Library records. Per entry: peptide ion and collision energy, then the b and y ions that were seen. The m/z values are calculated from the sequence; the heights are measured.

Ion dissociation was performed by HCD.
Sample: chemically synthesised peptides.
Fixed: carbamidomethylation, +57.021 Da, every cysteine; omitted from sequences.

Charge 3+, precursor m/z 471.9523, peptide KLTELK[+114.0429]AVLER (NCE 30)
175.119 [14] y(1)+
242.186 [6] b(2)+
258.661 [2] y(4)++
304.162 [13] y(2)+
343.234 [4] b(3)+
414.253 [6] b(6)++
415.248 [13] y(6)++
417.246 [65] y(3)+
449.771 [2] b(7)++
471.790 [7] y(7)++
516.314 [60] y(4)+
585.361 [21] b(5)+
587.351 [100] y(5)+
643.377 [1] y(10)++
827.499 [3] b(6)+
829.489 [5] y(6)+
898.536 [4] b(7)+
942.573 [2] y(7)+

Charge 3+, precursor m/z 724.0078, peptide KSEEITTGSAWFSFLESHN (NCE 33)
133.061 [25] y(1)+
173.092 [1] b(3)++
216.134 [3] b(2)+
270.120 [100] y(2)+
300.143 [2] y(5)++
345.177 [4] b(3)+
357.152 [96] y(3)+
373.677 [5] y(6)++
467.230 [13] b(9)++
474.219 [12] b(4)+
486.194 [66] y(4)+
490.727 [6] y(8)++
502.748 [1] b(10)++
583.767 [2] y(9)++
587.304 [30] b(5)+
595.788 [14] b(11)++
599.278 [67] y(5)+
669.322 [5] b(12)++
688.351 [13] b(6)+
712.838 [2] b(13)++
746.347 [46] y(6)+
789.399 [10] b(7)+
833.379 [98] y(7)+
846.420 [10] b(8)+
933.452 [15] b(9)+
980.447 [45] y(8)+
1004.490 [69] b(10)+
1166.526 [9] y(9)+
1190.569 [21] b(11)+

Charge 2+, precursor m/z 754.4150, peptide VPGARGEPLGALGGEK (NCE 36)
147.113 [61] y(1)+
197.128 [10] b(2)+
254.150 [2] b(3)+
276.155 [18] y(2)+
333.177 [46] y(3)+
390.198 [100] y(4)+
439.248 [4] b(9)++
467.759 [13] b(10)++
481.288 [8] b(5)+
503.282 [58] y(5)+
538.310 [3] b(6)+
574.320 [13] y(6)+
631.341 [32] y(7)+
667.352 [46] b(7)+
681.362 [3] b(15)++
704.881 [75] y(15)++
744.425 [3] y(8)+
764.405 [3] b(8)+
841.478 [28] y(9)+
877.489 [16] b(9)+
934.510 [29] b(10)+
1005.548 [73] b(11)+
1027.542 [7] y(11)+
1118.632 [26] b(12)+
1175.653 [21] b(13)+
1232.675 [21] b(14)+
1311.702 [8] y(14)+
1361.717 [23] b(15)+
1408.754 [7] y(15)+

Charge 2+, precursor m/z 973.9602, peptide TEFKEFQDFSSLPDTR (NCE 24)
175.119 [4] y(1)+
231.098 [13] b(2)+
276.167 [100] y(2)+
378.166 [12] b(3)+
391.194 [2] y(3)+
488.246 [70] y(4)+
506.261 [8] b(4)+
601.330 [8] y(5)+
635.304 [24] b(5)+
688.362 [11] y(6)+
775.394 [17] y(7)+
782.372 [13] b(6)+
785.381 [21] y(13)++
858.915 [56] y(14)++
910.430 [10] b(7)+
922.463 [28] y(8)+
1025.457 [17] b(8)+
1037.490 [22] y(9)+
1165.548 [18] y(10)+
1172.526 [7] b(9)+
1259.558 [4] b(10)+
1312.617 [24] y(11)+
1346.590 [4] b(11)+
1441.659 [33] y(12)+
1459.674 [21] b(12)+
1569.754 [3] y(13)+
1671.754 [24] b(14)+
1716.823 [1] y(14)+

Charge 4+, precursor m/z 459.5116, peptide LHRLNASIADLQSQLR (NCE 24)
175.119 [3] y(1)+
251.150 [2] b(2)+
252.150 [3] y(4)++
288.203 [5] y(2)+
316.180 [2] y(5)++
353.211 [1] b(6)++
396.727 [8] b(7)++
416.262 [8] y(3)+
453.269 [15] b(8)++
488.788 [12] b(9)++
503.294 [52] y(4)+
546.301 [100] b(10)++
602.844 [11] b(11)++
631.352 [16] y(5)+
634.378 [1] b(5)+
666.873 [2] b(12)++
705.415 [1] b(6)+
792.448 [3] b(7)+
905.532 [1] b(8)+
1091.596 [5] b(10)+

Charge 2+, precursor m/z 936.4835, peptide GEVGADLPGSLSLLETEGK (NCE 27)
187.071 [5] b(2)+
204.134 [3] y(2)+
286.140 [5] b(3)+
343.161 [12] b(4)+
414.198 [4] b(5)+
434.225 [4] y(4)+
529.225 [7] b(6)+
563.267 [4] y(5)+
615.832 [7] y(12)++
642.309 [14] b(7)+
672.374 [2] y(13)++
676.351 [5] y(6)+
789.435 [3] y(7)+
843.451 [2] y(17)++
876.467 [6] y(8)+
989.551 [3] y(9)+
1076.583 [3] y(10)+
1133.605 [6] y(11)+
1230.658 [100] y(12)+
1343.742 [10] y(13)+
1458.769 [9] y(14)+
1529.806 [2] y(15)+
1586.827 [3] y(16)+

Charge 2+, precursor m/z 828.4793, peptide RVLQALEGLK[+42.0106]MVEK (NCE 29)
147.113 [66] y(1)+
276.155 [75] y(2)+
375.224 [52] y(3)+
506.264 [16] y(4)+
575.851 [100] b(10)++
641.371 [29] b(11)++
681.441 [15] b(6)+
755.427 [11] b(13)++
810.483 [53] b(7)+
846.475 [18] y(7)+
867.505 [15] b(8)+
980.589 [69] b(9)+
1150.694 [85] b(10)+
1281.735 [92] b(11)+
1380.803 [85] b(12)+
1509.846 [45] b(13)+

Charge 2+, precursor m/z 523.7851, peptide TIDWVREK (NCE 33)
147.113 [7] y(1)+
215.139 [13] b(2)+
330.166 [8] b(3)+
359.206 [4] y(5)++
416.719 [9] y(6)++
432.257 [6] y(3)+
473.261 [5] y(7)++
531.325 [12] y(4)+
717.404 [30] y(5)+
771.415 [2] b(6)+
832.431 [100] y(6)+
900.457 [2] b(7)+
945.515 [3] y(7)+

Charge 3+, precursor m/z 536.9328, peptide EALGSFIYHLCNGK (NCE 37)
147.113 [20] y(1)+
201.087 [39] b(2)+
204.134 [33] y(2)+
318.177 [26] y(3)+
364.679 [39] y(6)++
446.211 [32] y(7)++
478.208 [78] y(4)+
502.753 [20] y(8)++
576.287 [15] y(9)++
591.292 [88] y(5)+
619.803 [9] y(10)++
648.314 [35] y(11)++
704.856 [4] y(12)++
728.351 [86] y(6)+
891.414 [100] y(7)+
1004.498 [20] y(8)+
1151.567 [5] y(9)+
1238.599 [4] y(10)+
1295.620 [5] y(11)+

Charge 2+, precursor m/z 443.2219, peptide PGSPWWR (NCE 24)
155.081 [43] b(2)+
175.119 [9] y(1)+
242.114 [54] b(3)+
322.669 [25] y(4)++
339.166 [1] b(4)+
361.198 [11] y(2)+
366.185 [12] y(5)++
525.246 [2] b(5)+
547.278 [13] y(3)+
644.330 [93] y(4)+
711.325 [2] b(6)+
731.362 [47] y(5)+
788.384 [100] y(6)+

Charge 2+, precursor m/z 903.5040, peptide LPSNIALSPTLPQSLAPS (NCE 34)
203.103 [100] y(2)+
211.144 [18] b(2)+
274.140 [12] y(3)+
298.176 [7] b(3)+
412.219 [13] b(4)+
525.303 [7] b(5)+
596.340 [20] b(6)+
699.367 [6] y(7)+
709.424 [10] b(7)+
796.456 [10] b(8)+
994.557 [10] b(10)+
1107.641 [26] b(11)+

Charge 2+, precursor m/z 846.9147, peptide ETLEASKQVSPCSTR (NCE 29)
175.119 [12] y(1)+
231.098 [14] b(2)+
276.167 [4] y(2)+
344.182 [12] b(3)+
363.199 [6] y(3)+
473.224 [18] b(4)+
523.229 [4] y(4)+
531.772 [10] y(9)++
544.261 [11] b(5)+
575.288 [6] y(10)++
610.806 [27] y(11)++
620.282 [62] y(5)+
631.293 [8] b(6)+
675.328 [21] y(12)++
707.314 [95] y(6)+
731.870 [23] y(13)++
759.388 [7] b(7)+
782.393 [21] y(14)++
806.383 [71] y(7)+
887.447 [19] b(8)+
934.441 [100] y(8)+
986.515 [19] b(9)+
1062.536 [42] y(9)+
1073.547 [9] b(10)+
1149.568 [74] y(10)+
1220.605 [51] y(11)+
1349.648 [22] y(12)+
1462.732 [4] y(13)+

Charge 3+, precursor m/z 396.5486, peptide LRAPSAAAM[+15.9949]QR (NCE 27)
175.119 [9] y(1)+
219.645 [2] b(4)++
225.610 [6] y(3)++
261.129 [19] y(4)++
263.161 [7] b(5)++
270.192 [6] b(2)+
296.647 [16] y(5)++
298.679 [13] b(6)++
303.178 [25] y(2)+
332.166 [2] y(6)++
334.198 [12] b(7)++
341.230 [18] b(3)+
369.716 [2] b(8)++
450.213 [59] y(3)+
521.250 [99] y(4)+
525.314 [47] b(5)+
537.777 [4] y(10)++
592.287 [52] y(5)+
596.352 [100] b(6)+
663.324 [10] y(6)+
667.389 [33] b(7)+
738.426 [6] b(8)+
750.356 [3] y(7)+